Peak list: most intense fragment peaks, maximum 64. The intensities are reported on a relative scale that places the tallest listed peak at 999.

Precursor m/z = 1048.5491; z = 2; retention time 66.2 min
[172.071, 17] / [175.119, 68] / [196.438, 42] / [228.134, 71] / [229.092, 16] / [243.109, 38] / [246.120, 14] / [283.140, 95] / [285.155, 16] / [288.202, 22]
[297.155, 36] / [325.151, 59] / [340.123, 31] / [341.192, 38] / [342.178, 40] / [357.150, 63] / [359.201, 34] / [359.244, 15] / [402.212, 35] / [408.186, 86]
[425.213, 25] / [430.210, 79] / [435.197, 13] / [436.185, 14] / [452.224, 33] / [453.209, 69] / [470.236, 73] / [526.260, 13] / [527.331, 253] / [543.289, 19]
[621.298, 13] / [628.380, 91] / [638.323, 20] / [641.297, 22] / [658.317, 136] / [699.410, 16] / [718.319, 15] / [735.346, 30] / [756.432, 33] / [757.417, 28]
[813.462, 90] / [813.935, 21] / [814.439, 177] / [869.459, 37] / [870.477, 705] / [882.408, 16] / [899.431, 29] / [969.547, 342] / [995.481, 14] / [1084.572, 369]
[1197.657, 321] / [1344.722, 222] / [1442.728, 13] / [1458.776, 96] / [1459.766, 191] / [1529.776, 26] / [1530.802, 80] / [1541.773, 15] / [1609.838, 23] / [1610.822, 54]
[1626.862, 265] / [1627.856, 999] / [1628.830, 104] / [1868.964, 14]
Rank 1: LNGGQPANFLDVGGGATPAAIR
Assignment confidence: high, 99%
PTMs: none
Backbone bonds with an ion: 18 of 21
Protein match: Succinate--CoA ligase [ADP-forming] subunit beta, mitochondrial (SMACR_00014, A0A8S8ZFW9)
Organism: Sordaria macrospora
Neutral mass: 2095.084 Da
Annotation: y1 (175.119), y2 (288.202), y3 (359.244), y5 (527.331), y6 (628.380), y7 (699.410), y8 (756.432), y9 (813.462), y10 (870.477), y11 (969.547), y12 (1084.572), y13 (1197.657), y14 (1344.722), y15 (1458.776), y17 (1626.862), y17^2 (813.935), y20 (1868.964), b2 (228.134), b3 (285.155), b4 (342.178), b5 (470.236), b7 (638.323), b9 (899.431), y17-NH3 (1609.838), y18-NH3^2 (869.459), b4-NH3 (325.151), b5-H2O (452.224), b5-NH3 (453.209), b7-NH3 (621.298), b8-NH3 (735.346), b9-NH3 (882.408), b10-NH3 (995.481), internal NG (172.071), internal NGG (229.092), internal GGQ (243.109), internal GQP (283.140), internal QPA (297.155), internal NGGQ (357.150), internal PANF (430.210), internal PANFL (543.289), internal PANFLD (658.317)

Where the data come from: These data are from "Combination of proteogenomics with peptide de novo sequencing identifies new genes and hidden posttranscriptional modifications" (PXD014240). Taxon: Sordaria macrospora. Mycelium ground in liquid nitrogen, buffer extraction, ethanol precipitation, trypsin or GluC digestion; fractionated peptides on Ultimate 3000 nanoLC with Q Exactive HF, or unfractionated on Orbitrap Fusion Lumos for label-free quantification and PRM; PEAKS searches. Experimental condition: strain: R19027 (wild type); genotype: wild type; genome: PRJNA391581; material: mycelium; time: 7 days; medium: BMM liquid medium; method: trypsin digestion, pH 8. Protease used: trypsin.